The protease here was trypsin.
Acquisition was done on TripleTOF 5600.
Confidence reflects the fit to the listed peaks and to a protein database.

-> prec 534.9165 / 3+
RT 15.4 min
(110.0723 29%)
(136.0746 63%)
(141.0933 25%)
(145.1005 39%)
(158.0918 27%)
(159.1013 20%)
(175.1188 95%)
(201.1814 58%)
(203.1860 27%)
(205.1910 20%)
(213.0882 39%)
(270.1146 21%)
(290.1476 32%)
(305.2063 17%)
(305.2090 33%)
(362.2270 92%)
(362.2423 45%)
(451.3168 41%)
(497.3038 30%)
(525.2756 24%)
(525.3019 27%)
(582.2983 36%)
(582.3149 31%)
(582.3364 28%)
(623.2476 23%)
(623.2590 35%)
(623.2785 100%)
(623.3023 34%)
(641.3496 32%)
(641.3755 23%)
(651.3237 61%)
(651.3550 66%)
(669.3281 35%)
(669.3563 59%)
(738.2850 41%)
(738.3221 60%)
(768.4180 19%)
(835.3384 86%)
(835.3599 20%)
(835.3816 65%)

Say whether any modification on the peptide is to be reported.
Yes, modified as follows: an iTRAQ 8-plex tag on the N-terminus.

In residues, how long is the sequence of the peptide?
12 amino acid residues.

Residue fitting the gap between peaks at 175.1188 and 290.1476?
The observed gap, 115.0288, agrees with the residue mass of aspartate (D), 115.0269.

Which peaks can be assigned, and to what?
  175.1188 y1
  290.1476 y2
  623.2785 y5
  835.3599 y7
  362.2270 b1
  525.3019 b2
  582.3149 b3
  669.3563 b4
  768.4180 b5
  158.0918 y1-NH3
  497.3038 a2
  136.0746 imm(Y)

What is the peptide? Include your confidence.
[+304.2054]-GYGSVPDGFEDR
Reliability: 0.99